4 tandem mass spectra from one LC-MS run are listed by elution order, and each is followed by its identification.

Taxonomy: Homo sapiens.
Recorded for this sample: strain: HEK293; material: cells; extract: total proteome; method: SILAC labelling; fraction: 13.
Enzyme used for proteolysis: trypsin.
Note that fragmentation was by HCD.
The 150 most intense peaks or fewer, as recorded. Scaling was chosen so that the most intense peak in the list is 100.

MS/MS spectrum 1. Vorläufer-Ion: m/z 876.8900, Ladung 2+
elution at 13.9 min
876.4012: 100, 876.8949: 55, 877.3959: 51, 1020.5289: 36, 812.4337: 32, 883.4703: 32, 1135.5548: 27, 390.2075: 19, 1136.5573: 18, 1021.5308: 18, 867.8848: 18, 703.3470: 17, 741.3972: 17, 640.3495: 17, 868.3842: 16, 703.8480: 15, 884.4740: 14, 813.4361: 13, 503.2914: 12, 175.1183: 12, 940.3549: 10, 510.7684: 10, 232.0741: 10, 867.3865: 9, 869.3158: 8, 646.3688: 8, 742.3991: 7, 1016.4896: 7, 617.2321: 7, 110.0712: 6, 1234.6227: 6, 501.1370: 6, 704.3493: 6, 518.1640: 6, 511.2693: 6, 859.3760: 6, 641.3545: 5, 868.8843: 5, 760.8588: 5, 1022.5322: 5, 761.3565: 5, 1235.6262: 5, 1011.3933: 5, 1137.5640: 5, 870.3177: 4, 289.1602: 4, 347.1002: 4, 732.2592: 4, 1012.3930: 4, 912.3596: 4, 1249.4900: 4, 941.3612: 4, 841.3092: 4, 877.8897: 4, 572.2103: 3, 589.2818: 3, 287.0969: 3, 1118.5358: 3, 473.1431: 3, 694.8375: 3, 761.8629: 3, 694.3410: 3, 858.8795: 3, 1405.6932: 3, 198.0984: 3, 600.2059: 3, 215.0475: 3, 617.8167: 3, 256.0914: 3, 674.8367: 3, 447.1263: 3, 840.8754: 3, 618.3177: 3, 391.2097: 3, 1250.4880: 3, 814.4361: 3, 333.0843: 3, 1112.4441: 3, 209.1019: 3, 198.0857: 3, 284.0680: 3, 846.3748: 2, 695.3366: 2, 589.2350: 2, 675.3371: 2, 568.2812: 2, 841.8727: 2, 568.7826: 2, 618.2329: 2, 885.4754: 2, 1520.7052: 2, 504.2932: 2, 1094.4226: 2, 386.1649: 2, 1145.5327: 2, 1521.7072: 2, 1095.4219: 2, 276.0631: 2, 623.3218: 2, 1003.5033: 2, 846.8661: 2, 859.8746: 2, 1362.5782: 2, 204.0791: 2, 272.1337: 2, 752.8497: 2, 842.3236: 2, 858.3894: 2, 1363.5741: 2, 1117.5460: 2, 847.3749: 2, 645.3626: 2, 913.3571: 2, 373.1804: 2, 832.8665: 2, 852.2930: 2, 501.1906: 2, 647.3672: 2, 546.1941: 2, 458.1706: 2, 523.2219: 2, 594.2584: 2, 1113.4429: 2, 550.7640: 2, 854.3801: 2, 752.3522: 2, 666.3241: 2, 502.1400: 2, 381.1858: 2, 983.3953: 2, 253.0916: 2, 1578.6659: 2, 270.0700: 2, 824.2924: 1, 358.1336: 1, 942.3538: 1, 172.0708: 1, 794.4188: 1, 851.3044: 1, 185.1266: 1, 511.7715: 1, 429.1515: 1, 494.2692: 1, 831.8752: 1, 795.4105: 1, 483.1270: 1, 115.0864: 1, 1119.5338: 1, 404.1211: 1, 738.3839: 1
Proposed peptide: AC(+57.02)DGNVDHAATHITNR selected as M+1
Confidence in the match: fairly confident
Molecular formula: C69H110N26O26S
Protein: NEDD8 ultimate buster 1 (NUB1, Q9Y5A7)
Protein's organism: Homo sapiens
Annotation: imm(H) at 110.0712, int(GN) at 172.0708, y1 at 175.1183, a2 at 204.0791, int(HA) at 209.1019, b2 at 232.0741, int(DH) at 253.0916, y2-NH3 at 272.1337, int(C(+57.02)D) at 276.0631, int(DGN) at 287.0969, y2 at 289.1602, int(C(+57.02)DG) at 333.0843, b3 at 347.1002, y3-NH3 at 373.1804, int(HAAT) at 381.1858, int(DGNV) at 386.1649, y3 at 390.2075, y3 M+1 at 391.2097, b4 at 404.1211, int(C(+57.02)DGN) at 447.1263, b5-NH3 at 501.1370, b5-NH3 M+1 at 502.1400, y4 at 503.2914, y4 M+1 at 504.2932, y9²⁺ at 510.7684, y9²⁺ M+1 at 511.2693, y9²⁺ M+2 at 511.7715, b5 at 518.1640, y10²⁺ at 568.2812, y10²⁺ M+1 at 568.7826, a6 at 589.2350, b6-NH3 at 600.2059, b6 at 617.2321, y11²⁺ at 617.8167, b6 M+1 at 618.2329, y11²⁺ M+1 at 618.3177, y5-NH3 at 623.3218, y5 at 640.3495, y5 M+1 at 641.3545, y12-NH3²⁺ at 666.3241, y12²⁺ at 674.8367, y12²⁺ M+1 at 675.3371, y13-H2O²⁺ at 694.3410, y13-NH3²⁺ at 694.8375, y13-NH3²⁺ M+1 at 695.3366, y13²⁺ at 703.3470, y13²⁺ M+1 at 703.8480, y13²⁺ M+2 at 704.3493, b7 at 732.2592, y6 at 741.3972, y6 M+1 at 742.3991, y14-NH3²⁺ at 752.3522, y14-NH3²⁺ M+1 at 752.8497, y14²⁺ at 760.8588, y14²⁺ M+1 at 761.3565, y14²⁺ M+2 at 761.8629, y7-H2O at 794.4188, y7-NH3 at 795.4105, y7 at 812.4337, y7 M+1 at 813.4361, y7 M+2 at 814.4361, y15-H2O²⁺ at 831.8752, y15²⁺ at 840.8754, b8-H2O at 851.3044, b8-NH3 at 852.2930, parent-H2O²⁺ at 867.3865, parent-NH3²⁺ at 867.8848, parent-NH3²⁺ M+1 at 868.3842, parent-NH3²⁺ M+2 at 868.8843, b8 at 869.3158, b8 M+1 at 870.3177, y8 at 883.4703, y8 M+1 at 884.4740, y8 M+2 at 885.4754, a9 at 912.3596, a9 M+1 at 913.3571, b9 at 940.3549, b9 M+1 at 941.3612, a10 at 983.3953, y9-NH3 at 1003.5033, b10 at 1011.3933, b10 M+1 at 1012.3930, y9 at 1020.5289, y9 M+1 at 1021.5308, y9 M+2 at 1022.5322, b11-H2O at 1094.4226, b11-H2O M+1 at 1095.4219, b11 at 1112.4441, b11 M+1 at 1113.4429, y10-H2O at 1117.5460, y10-NH3 at 1118.5358, y10-NH3 M+1 at 1119.5338, y10 at 1135.5548, y10 M+1 at 1136.5573, y10 M+2 at 1137.5640, y11 at 1234.6227, y11 M+1 at 1235.6262, b12 at 1249.4900, b12 M+1 at 1250.4880, b13 at 1362.5782, b13 M+1 at 1363.5741, y13 at 1405.6932, y14 at 1520.7052, y14 M+1 at 1521.7072

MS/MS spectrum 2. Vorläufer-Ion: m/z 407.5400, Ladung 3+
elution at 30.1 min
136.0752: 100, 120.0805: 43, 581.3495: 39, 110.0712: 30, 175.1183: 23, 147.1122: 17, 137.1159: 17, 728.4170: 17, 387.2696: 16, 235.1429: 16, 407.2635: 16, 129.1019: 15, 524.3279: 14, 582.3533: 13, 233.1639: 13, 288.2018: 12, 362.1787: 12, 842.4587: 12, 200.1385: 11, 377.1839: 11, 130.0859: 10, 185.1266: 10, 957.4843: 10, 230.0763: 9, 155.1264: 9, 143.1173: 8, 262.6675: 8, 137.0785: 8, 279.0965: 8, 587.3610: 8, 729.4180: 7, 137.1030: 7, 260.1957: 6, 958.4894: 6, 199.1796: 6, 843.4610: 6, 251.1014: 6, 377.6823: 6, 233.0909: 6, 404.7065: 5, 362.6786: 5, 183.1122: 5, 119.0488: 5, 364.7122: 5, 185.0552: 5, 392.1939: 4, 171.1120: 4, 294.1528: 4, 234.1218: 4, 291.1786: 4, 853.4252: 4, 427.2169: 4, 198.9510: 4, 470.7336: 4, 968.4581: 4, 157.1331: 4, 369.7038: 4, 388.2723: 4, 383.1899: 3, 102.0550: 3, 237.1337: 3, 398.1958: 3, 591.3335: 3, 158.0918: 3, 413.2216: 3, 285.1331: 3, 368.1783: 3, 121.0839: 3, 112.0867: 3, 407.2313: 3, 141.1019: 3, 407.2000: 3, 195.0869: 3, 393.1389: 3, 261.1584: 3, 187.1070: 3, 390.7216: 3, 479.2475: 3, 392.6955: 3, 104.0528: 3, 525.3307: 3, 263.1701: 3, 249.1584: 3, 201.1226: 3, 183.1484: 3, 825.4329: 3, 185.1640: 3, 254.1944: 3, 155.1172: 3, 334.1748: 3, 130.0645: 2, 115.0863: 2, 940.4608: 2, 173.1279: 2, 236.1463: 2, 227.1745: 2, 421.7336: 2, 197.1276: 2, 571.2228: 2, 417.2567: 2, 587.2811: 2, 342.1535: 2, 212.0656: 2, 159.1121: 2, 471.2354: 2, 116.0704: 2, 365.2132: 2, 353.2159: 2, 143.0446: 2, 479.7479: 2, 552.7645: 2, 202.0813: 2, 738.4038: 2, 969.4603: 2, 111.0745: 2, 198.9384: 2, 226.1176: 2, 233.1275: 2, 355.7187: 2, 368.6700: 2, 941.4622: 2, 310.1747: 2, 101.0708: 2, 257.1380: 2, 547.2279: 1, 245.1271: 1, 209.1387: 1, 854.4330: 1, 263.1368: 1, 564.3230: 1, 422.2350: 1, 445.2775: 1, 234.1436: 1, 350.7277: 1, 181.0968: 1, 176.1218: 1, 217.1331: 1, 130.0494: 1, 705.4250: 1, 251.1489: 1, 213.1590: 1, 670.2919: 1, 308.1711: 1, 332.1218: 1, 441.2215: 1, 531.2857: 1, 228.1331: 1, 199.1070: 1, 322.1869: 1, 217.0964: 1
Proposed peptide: VYDNFGHVIR selected as M+1
Confidence in the match: fairly confident
Molecular formula: C56H82N16O15
Protein: Regulator of telomere elongation helicase 1 (RTEL1, Q9NZ71)
Protein's organism: Homo sapiens
Annotation: imm(H) at 110.0712, imm(H) M+1 at 111.0745, imm(R-NH3) at 112.0867, imm(F) at 120.0805, imm(F) M+1 at 121.0839, imm(Y) at 136.0752, imm(Y) M+1 at 137.0785, y1-NH3 at 158.0918, y1 at 175.1183, y1 M+1 at 176.1218, int(VI-CO) at 185.1640, int(GH) at 195.0869, int(DN-CO) at 202.0813, int(HV-CO) at 209.1387, int(VI) at 213.1590, int(DN) at 230.0763, a2 at 235.1429, a2 M+1 at 236.1463, int(HV) at 237.1337, b2-H2O at 245.1271, int(YD-CO) at 251.1014, y4²⁺ at 262.6675, b2 at 263.1368, y4²⁺ M+1 at 263.1701, int(YD) at 279.0965, y2 at 288.2018, y5²⁺ at 291.1786, int(GHV) at 294.1528, int(FGH) at 342.1535, y6²⁺ at 364.7122, y6²⁺ M+1 at 365.2132, y3 at 387.2696, y3 M+1 at 388.2723, int(YDN) at 393.1389, y7-NH3²⁺ at 413.2216, y7²⁺ at 421.7336, y7²⁺ M+1 at 422.2350, int(FGHV) at 441.2215, y8-NH3²⁺ at 470.7336, y8-NH3²⁺ M+1 at 471.2354, y8²⁺ at 479.2475, y8²⁺ M+1 at 479.7479, y4 at 524.3279, y4 M+1 at 525.3307, y5-NH3 at 564.3230, y5 at 581.3495, y5 M+1 at 582.3533, y6 at 728.4170, y6 M+1 at 729.4180, y7-NH3 at 825.4329, y7 at 842.4587, y7 M+1 at 843.4610, y8-NH3 at 940.4608, y8-NH3 M+1 at 941.4622, y8 at 957.4843, y8 M+1 at 958.4894

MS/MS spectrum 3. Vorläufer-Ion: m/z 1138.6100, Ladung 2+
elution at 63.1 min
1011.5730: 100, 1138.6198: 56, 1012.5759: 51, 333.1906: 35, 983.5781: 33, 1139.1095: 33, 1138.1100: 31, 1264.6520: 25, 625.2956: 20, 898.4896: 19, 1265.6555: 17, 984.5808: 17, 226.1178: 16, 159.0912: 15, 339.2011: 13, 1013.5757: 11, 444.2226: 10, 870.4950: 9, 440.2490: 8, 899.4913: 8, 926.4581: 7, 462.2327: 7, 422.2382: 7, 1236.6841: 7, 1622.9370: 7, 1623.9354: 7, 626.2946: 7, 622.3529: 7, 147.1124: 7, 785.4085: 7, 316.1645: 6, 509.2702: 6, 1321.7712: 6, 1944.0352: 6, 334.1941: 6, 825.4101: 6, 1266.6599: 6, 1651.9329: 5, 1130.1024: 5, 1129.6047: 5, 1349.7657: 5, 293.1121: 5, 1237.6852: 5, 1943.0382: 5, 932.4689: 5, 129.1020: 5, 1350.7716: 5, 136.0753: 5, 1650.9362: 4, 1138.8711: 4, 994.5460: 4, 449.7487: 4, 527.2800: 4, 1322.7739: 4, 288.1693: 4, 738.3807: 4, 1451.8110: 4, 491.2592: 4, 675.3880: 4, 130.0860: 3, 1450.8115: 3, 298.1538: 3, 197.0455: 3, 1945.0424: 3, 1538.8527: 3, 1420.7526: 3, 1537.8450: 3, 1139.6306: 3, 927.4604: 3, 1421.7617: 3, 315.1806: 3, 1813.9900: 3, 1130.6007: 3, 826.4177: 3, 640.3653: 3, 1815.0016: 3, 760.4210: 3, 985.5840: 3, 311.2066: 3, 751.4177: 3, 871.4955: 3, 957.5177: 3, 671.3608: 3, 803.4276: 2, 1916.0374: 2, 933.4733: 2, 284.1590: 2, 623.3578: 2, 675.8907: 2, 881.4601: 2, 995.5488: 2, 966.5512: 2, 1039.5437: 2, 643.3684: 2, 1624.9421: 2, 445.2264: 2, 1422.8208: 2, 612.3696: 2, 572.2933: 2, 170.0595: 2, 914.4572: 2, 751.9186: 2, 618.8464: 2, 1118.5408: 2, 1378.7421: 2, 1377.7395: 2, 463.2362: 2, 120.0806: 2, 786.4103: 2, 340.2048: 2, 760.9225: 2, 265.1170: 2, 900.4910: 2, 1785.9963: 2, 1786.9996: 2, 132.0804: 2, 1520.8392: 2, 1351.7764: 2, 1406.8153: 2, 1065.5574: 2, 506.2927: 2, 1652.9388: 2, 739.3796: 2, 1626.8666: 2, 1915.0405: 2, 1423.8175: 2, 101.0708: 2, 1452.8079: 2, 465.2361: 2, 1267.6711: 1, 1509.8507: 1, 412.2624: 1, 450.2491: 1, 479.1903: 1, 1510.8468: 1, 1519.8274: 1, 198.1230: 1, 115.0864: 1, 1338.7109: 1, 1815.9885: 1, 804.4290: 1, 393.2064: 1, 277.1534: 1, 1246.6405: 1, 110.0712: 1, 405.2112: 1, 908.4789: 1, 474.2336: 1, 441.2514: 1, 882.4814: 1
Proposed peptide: RLAAC(+57.02)VNLIPQITSIYEWK selected as M+1
Confidence in the match: fairly confident
Molecular formula: C104H167N27O28S
Protein: Protein CutA (CUTA, O60888)
Protein's organism: Homo sapiens
Annotation: imm(Q) at 101.0708, y1-H2O at 129.1020, y1-NH3 at 130.0860, imm(Y) at 136.0753, y1 at 147.1124, imm(W) at 159.0912, int(PQ-CO) at 198.1230, int(PQ) at 226.1178, int(YE-CO) at 265.1170, int(IY) at 277.1534, int(YE) at 293.1121, y2-H2O at 315.1806, y2-NH3 at 316.1645, y2 at 333.1906, y2 M+1 at 334.1941, int(IPQ) at 339.2011, int(IPQ) M+1 at 340.2048, b4 at 412.2624, int(PQIT) at 440.2490, int(PQIT) M+1 at 441.2514, y3-H2O at 444.2226, y3-H2O M+1 at 445.2264, y3 at 462.2327, y3 M+1 at 463.2362, int(TSIY) at 465.2361, int(YEW) at 479.1903, b9²⁺ at 506.2927, int(PQITS) at 527.2800, b5 at 572.2933, b11²⁺ at 618.8464, y4 at 625.2956, y4 M+1 at 626.2946, int(PQITSI) at 640.3653, a6 at 643.3684, b6 at 671.3608, b12²⁺ at 675.3880, b12²⁺ M+1 at 675.8907, y5 at 738.3807, y5 M+1 at 739.3796, b14-H2O²⁺ at 760.4210, b14-H2O²⁺ M+1 at 760.9225, b7 at 785.4085, b7 M+1 at 786.4103, y6 at 825.4101, y6 M+1 at 826.4177, a8 at 870.4950, a8 M+1 at 871.4955, b8-NH3 at 881.4601, b8 at 898.4896, b8 M+1 at 899.4913, b8 M+2 at 900.4910, y7 at 926.4581, y7 M+1 at 927.4604, a9 at 983.5781, a9 M+1 at 984.5808, a9 M+2 at 985.5840, b9-NH3 at 994.5460, b9-NH3 M+1 at 995.5488, b9 at 1011.5730, b9 M+1 at 1012.5759, b9 M+2 at 1013.5757, y8 at 1039.5437, parent-NH3²⁺ at 1129.6047, parent-NH3²⁺ M+1 at 1130.1024, parent-NH3²⁺ M+2 at 1130.6007, parent²⁺ at 1138.1100, parent²⁺ M+1 at 1138.6198, b11 at 1236.6841, b11 M+1 at 1237.6852, y10-H2O at 1246.6405, y10 at 1264.6520, y10 M+1 at 1265.6555, y10 M+2 at 1266.6599, y10 M+3 at 1267.6711, a12 at 1321.7712, a12 M+1 at 1322.7739, b12 at 1349.7657, b12 M+1 at 1350.7716, b12 M+2 at 1351.7764, y11 at 1377.7395, y11 M+1 at 1378.7421, a13 at 1422.8208, a13 M+1 at 1423.8175, b13 at 1450.8115, b13 M+1 at 1451.8110, b13 M+2 at 1452.8079, a14 at 1509.8507, a14 M+1 at 1510.8468, b14-H2O at 1519.8274, b14-H2O M+1 at 1520.8392, b14 at 1537.8450, b14 M+1 at 1538.8527, a15 at 1622.9370, a15 M+1 at 1623.9354, a15 M+2 at 1624.9421, b15 at 1650.9362, b15 M+1 at 1651.9329, b15 M+2 at 1652.9388, a16 at 1785.9963, a16 M+1 at 1786.9996, b16 at 1813.9900, b16 M+1 at 1815.0016, a17 at 1915.0405, a17 M+1 at 1916.0374, b17 at 1943.0382, b17 M+1 at 1944.0352, b17 M+2 at 1945.0424

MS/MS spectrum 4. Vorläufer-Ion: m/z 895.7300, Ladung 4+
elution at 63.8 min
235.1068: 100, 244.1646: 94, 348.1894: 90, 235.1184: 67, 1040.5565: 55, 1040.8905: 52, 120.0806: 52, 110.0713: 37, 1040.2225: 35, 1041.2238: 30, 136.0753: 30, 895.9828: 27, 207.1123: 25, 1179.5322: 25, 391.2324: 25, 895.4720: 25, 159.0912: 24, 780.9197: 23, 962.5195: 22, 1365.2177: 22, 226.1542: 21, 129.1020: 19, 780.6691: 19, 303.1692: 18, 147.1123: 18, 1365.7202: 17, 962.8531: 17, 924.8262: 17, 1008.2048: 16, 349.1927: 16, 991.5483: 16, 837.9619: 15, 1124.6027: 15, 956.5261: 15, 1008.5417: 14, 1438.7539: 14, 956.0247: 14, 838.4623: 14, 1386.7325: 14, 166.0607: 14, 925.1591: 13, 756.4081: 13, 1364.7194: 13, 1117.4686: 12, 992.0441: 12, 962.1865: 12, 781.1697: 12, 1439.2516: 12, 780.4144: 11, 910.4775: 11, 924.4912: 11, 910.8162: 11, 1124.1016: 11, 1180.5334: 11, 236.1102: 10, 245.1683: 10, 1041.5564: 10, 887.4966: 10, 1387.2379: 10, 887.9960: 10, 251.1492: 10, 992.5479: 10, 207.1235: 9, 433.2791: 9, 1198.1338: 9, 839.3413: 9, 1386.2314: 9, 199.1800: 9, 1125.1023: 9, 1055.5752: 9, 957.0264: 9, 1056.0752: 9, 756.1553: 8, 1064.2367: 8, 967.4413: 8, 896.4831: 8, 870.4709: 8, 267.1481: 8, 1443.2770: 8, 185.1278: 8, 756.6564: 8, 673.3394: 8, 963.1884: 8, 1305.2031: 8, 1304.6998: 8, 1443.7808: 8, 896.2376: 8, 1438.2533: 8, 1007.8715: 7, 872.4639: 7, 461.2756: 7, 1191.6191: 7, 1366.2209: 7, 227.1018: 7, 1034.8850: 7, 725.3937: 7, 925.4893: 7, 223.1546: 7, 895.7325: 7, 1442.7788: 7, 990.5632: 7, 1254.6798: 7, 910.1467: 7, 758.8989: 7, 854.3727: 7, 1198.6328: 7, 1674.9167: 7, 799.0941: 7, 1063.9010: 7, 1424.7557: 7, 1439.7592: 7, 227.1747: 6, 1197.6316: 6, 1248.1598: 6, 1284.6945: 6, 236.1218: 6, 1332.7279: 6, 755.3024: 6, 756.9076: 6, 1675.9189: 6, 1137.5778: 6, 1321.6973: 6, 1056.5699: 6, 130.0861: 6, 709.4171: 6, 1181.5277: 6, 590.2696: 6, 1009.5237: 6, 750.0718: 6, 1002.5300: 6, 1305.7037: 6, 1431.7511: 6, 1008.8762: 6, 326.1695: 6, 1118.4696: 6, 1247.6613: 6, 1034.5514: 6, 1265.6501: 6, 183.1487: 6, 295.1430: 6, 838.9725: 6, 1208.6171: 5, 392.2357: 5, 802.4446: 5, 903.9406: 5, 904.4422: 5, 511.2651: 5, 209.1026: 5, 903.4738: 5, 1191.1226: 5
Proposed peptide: YALLPHLYTLFHQAHVAGETVARPLFLEFPK selected as M+1
Confidence in the match: fairly confident
Molecular formula: C173H256N42O41
Protein: Lysosomal alpha-glucosidase (GAA, P10253)
Protein's organism: Homo sapiens
Annotation: imm(H) at 110.0713, imm(F) at 120.0806, y1-H2O at 129.1020, y1-NH3 at 130.0861, imm(Y) at 136.0753, y1 at 147.1123, int(AL) at 185.1278, int(LL-CO) at 199.1800, a2 at 207.1123, int(PH-CO) at 207.1235, int(AH) at 209.1026, int(HL-CO) at 223.1546, y2-H2O at 226.1542, int(LL) at 227.1747, b2 at 235.1068, int(PH) at 235.1184, b2 M+1 at 236.1102, int(PH) M+1 at 236.1218, y2 at 244.1646, y2 M+1 at 245.1683, int(HL) at 251.1492, b3 at 348.1894, b3 M+1 at 349.1927, y3 at 391.2324, y3 M+1 at 392.2357, a4 at 433.2791, b4 at 461.2756, int(PHLY) at 511.2651, y12²⁺ at 709.4171, int(PHLYTL) at 725.3937, y14²⁺ at 802.4446, y15²⁺ at 837.9619, y15²⁺ M+1 at 838.4623, y16²⁺ at 887.4966, y16²⁺ M+1 at 887.9960, b15²⁺ at 903.4738, y24³⁺ at 924.4912, y24³⁺ M+1 at 924.8262, y24³⁺ M+2 at 925.1591, y24³⁺ M+3 at 925.4893, y17²⁺ at 956.0247, y17²⁺ M+1 at 956.5261, y17²⁺ M+2 at 957.0264, y25³⁺ at 962.1865, y25³⁺ M+1 at 962.5195, y25³⁺ M+2 at 962.8531, y25³⁺ M+3 at 963.1884, y8 at 990.5632, y18²⁺ at 991.5483, y18²⁺ M+1 at 992.0441, y18²⁺ M+2 at 992.5479, y26³⁺ at 1007.8715, y26³⁺ M+1 at 1008.2048, y26³⁺ M+2 at 1008.5417, y26³⁺ M+3 at 1008.8762, y27³⁺ at 1040.2225, y27³⁺ M+1 at 1040.5565, y27³⁺ M+2 at 1040.8905, y27³⁺ M+3 at 1041.2238, y19²⁺ at 1055.5752, y19²⁺ M+1 at 1056.0752, y19²⁺ M+2 at 1056.5699, y20²⁺ at 1124.1016, y20²⁺ M+1 at 1124.6027, y20²⁺ M+2 at 1125.1023, y21²⁺ at 1197.6316, y21²⁺ M+1 at 1198.1338, y21²⁺ M+2 at 1198.6328, b22-NH3²⁺ at 1208.6171, y23²⁺ at 1304.6998, y23²⁺ M+1 at 1305.2031, y23²⁺ M+2 at 1305.7037, b11 at 1332.7279, y24²⁺ at 1386.2314, y24²⁺ M+1 at 1386.7325, y24²⁺ M+2 at 1387.2379, y25²⁺ at 1442.7788, y25²⁺ M+1 at 1443.2770, y25²⁺ M+2 at 1443.7808, y15 at 1674.9167, y15 M+1 at 1675.9189